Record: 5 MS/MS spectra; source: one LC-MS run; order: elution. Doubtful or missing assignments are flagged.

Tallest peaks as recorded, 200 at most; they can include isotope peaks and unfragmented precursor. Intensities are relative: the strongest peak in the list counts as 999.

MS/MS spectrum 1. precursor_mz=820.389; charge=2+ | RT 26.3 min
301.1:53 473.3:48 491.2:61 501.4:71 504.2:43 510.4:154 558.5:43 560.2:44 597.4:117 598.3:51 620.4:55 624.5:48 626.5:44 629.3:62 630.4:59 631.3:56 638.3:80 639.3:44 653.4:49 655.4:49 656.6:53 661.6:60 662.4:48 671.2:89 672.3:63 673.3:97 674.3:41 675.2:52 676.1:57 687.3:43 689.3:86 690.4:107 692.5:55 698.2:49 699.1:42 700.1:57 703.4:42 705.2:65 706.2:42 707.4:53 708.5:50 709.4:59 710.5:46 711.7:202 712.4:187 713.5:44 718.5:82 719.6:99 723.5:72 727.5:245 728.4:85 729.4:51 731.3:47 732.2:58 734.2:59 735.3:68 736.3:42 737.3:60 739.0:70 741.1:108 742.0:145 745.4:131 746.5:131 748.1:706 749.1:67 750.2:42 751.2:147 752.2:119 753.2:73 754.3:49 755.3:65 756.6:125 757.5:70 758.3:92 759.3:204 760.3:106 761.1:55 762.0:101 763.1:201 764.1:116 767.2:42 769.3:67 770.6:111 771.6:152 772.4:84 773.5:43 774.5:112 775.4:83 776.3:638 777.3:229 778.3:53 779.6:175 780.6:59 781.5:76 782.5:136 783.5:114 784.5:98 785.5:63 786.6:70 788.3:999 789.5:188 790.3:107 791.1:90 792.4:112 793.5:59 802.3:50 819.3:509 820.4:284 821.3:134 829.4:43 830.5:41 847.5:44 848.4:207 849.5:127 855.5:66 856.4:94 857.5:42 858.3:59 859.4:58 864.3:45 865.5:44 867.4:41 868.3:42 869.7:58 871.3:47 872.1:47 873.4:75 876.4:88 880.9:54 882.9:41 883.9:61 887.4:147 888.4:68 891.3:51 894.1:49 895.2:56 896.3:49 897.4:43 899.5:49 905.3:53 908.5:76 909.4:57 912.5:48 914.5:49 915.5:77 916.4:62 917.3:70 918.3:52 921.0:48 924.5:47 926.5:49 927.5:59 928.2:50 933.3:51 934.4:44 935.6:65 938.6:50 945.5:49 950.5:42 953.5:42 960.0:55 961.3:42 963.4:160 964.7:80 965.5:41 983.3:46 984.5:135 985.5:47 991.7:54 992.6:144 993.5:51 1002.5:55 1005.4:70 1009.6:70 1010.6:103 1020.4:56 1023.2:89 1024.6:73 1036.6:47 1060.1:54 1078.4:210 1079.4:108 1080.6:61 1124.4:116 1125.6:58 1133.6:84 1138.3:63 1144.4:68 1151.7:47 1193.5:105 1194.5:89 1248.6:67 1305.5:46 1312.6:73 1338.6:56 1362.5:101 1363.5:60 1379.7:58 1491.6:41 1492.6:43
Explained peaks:
ion	m/z
y5	491.2
y6	620.4
y12++	690.4
y7	748.1
y7 isotope	749.1
y8	876.4
y9	1005.4
b8	1020.4
y10	1133.6
y11	1248.6
b11	1305.5
y12	1379.7
Leading candidate: M[Oxidation]IMDQEKQEGVSTK
Conf.: medium
Also possible: MIM[Oxidation]DQEKQEGVSTK (very low)
The site of the modification is ambiguous.

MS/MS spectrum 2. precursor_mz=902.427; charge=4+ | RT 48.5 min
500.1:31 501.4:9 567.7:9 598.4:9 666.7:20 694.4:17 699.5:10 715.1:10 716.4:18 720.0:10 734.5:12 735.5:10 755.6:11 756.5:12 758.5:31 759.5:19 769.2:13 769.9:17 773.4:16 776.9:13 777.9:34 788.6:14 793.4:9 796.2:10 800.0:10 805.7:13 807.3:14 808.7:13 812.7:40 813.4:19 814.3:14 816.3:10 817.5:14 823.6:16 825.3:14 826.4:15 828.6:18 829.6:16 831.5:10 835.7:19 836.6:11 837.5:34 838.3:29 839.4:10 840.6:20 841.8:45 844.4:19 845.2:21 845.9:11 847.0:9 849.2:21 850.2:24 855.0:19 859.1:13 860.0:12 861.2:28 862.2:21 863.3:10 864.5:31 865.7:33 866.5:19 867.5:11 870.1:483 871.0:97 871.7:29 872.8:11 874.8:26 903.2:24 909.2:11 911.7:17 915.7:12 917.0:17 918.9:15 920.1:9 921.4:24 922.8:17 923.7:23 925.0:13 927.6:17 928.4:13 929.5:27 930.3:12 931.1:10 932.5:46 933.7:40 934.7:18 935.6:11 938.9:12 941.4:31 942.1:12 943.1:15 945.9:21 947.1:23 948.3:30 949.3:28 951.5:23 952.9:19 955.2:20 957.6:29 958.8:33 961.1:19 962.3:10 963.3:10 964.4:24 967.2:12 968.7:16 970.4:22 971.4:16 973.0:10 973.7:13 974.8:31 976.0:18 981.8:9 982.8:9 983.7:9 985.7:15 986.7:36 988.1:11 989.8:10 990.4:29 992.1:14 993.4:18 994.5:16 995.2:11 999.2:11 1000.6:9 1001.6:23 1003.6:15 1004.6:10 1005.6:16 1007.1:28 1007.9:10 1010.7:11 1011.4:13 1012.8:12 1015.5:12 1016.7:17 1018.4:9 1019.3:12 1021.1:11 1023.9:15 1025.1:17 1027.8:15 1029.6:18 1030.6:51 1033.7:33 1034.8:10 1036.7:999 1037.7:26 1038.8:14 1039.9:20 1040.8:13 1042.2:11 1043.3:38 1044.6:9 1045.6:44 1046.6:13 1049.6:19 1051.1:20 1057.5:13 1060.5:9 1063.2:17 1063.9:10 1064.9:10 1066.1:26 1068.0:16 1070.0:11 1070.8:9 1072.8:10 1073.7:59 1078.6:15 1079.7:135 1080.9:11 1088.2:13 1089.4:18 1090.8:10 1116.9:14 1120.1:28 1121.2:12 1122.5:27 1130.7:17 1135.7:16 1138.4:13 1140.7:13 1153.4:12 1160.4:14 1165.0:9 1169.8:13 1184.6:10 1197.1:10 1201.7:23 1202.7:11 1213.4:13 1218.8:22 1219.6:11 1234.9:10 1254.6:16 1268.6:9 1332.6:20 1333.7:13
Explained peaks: none made
Leading candidate: not identified

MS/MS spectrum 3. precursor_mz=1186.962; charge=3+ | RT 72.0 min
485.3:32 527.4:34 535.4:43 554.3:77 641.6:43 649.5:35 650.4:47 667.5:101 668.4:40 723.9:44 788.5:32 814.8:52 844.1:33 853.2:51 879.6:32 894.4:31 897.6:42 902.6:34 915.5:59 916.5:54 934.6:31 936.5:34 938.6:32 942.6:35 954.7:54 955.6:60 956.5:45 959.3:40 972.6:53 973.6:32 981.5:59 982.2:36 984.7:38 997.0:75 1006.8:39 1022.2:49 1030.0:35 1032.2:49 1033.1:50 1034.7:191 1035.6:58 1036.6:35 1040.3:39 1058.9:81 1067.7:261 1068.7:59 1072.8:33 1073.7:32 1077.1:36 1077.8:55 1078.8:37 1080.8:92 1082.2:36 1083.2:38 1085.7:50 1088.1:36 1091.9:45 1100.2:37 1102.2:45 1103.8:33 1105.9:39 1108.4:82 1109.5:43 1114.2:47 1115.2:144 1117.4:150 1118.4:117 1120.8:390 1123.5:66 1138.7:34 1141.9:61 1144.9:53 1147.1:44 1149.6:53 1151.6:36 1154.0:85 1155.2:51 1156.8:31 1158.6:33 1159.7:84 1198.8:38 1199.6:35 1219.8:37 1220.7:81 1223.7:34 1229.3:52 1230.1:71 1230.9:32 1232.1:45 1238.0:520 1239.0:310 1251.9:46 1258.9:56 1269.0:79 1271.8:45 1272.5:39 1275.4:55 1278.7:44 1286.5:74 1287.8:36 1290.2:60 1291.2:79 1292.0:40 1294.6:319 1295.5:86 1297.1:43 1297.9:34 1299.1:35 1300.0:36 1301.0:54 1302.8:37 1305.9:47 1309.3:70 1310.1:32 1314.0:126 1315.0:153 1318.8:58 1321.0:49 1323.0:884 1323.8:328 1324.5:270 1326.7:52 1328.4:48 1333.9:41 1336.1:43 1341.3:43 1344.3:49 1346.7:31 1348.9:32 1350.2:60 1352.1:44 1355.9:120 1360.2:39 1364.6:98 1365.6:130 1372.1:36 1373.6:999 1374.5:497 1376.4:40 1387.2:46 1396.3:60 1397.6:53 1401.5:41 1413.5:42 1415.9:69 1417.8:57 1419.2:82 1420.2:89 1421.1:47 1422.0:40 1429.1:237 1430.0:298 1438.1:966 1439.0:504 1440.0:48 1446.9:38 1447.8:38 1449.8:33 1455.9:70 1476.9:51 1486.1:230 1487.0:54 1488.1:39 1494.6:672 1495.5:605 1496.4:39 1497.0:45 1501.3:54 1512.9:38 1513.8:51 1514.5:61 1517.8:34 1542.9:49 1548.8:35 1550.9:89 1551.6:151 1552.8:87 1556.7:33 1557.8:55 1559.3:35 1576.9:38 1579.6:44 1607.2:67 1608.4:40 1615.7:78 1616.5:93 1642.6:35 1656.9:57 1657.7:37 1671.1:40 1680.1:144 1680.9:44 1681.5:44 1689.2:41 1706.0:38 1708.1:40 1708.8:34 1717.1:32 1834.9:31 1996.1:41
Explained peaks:
ion	m/z
y12++ or b6-H2O	667.5
b8	915.5
y19++	1067.7
b10	1085.7
y20-H2O++	1108.4
y20++	1117.4
b11	1198.8
y22++	1238.0
y23++	1294.6
y24-H2O++ or y24-NH3++	1314.0
y24++	1323.0
b12	1326.7
y25-H2O++ or y25-NH3++	1364.6
y25++	1373.6
y26++	1438.1
y27++	1494.6
y28++	1550.9
y30++	1680.1
Leading candidate: TVEELLETGLIQVATKEEELNAIRTENSSLTK
Conf.: high
Also possible: none found
Mods: none
Molecular formula: C152H260N40O57
Share of listed intensity explained: 31%
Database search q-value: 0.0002

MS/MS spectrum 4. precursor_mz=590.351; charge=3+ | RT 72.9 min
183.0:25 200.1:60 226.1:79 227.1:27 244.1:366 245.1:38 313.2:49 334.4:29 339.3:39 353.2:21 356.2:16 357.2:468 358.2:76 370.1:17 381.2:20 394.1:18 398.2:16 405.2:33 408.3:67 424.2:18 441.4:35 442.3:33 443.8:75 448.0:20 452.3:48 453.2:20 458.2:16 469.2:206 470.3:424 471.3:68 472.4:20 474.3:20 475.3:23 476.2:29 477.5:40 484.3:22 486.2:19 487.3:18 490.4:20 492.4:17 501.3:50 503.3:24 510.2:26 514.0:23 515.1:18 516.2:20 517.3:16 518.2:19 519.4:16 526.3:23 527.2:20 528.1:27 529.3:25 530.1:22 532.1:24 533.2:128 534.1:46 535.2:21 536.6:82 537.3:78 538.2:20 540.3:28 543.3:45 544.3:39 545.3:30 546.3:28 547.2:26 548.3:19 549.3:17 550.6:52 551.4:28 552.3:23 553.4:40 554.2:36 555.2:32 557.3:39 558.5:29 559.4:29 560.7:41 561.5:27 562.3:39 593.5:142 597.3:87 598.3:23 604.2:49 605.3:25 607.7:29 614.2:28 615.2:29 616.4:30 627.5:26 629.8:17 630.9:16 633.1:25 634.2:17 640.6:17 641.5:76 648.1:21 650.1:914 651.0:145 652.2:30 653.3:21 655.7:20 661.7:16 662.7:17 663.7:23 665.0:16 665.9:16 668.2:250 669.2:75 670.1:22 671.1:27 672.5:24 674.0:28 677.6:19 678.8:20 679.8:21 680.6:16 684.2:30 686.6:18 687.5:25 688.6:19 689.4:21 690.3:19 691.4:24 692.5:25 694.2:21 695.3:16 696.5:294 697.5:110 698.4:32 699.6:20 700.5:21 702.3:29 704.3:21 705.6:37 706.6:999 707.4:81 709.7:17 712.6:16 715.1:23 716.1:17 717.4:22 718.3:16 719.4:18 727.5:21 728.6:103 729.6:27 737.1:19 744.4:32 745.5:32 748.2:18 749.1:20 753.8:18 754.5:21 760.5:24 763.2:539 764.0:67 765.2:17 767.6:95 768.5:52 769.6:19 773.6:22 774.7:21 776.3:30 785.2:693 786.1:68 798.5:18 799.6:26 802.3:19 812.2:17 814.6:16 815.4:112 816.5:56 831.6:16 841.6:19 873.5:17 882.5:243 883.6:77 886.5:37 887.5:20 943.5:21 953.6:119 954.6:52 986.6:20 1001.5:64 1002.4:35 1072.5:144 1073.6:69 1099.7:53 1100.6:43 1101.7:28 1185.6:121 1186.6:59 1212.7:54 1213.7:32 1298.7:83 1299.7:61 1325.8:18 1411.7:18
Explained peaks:
ion	m/z
y3	357.2
y3 isotope	358.2
b8-NH3++ or b8-H2O++	469.2
y4	470.3
y4 isotope	471.3
b11++	650.1
y6-H2O	696.5
y6-H2O isotope	697.5
b12++	707.4
y7	815.4
y7 isotope	816.5
b10-NH3	1185.6
b10-NH3 isotope	1186.6
Leading candidate: NLLSKLRETM[Oxidation]PLPLK
Conf.: low
Also possible: none found

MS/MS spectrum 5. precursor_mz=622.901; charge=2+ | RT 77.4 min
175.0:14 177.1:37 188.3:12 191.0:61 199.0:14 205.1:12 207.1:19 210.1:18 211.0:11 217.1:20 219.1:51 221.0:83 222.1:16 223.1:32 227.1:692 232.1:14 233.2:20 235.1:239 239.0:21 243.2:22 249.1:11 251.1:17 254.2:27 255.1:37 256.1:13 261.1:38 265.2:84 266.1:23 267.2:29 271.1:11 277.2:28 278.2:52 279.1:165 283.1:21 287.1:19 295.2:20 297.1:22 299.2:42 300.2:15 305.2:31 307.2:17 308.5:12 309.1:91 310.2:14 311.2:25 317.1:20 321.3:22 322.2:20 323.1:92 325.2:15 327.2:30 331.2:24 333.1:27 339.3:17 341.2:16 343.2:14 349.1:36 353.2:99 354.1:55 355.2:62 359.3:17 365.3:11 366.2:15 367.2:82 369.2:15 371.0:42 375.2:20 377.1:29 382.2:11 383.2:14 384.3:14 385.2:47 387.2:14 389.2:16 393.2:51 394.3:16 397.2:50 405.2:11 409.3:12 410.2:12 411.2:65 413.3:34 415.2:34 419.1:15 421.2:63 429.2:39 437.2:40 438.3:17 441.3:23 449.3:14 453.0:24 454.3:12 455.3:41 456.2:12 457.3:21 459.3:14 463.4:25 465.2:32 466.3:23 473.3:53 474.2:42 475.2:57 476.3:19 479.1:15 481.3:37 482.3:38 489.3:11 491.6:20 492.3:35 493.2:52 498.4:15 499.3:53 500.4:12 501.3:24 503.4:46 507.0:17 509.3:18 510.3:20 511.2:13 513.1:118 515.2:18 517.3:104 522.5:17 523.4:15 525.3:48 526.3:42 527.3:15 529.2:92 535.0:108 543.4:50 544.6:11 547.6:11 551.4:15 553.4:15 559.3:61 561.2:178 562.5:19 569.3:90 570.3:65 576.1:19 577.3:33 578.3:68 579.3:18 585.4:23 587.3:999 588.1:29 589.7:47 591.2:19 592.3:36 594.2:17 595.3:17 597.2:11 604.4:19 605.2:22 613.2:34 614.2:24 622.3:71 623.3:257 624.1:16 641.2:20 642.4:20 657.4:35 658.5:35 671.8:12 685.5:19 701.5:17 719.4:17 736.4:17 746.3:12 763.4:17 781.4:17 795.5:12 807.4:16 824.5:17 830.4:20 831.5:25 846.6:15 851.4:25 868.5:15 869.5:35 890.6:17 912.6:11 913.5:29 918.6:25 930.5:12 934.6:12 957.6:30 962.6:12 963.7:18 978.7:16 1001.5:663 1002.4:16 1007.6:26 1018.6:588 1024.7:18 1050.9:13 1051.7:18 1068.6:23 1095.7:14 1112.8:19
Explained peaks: none made
Leading candidate: unknown

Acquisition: Species of origin: Homo sapiens. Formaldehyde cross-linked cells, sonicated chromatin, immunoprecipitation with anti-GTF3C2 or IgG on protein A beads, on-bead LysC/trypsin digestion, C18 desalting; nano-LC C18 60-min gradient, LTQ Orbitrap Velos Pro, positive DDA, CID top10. Protein cleavage by trypsin. Mass spectrometer LTQ Orbitrap Velos, fragmentation CID. Expect fragment mass errors of up to 0.5 m/z.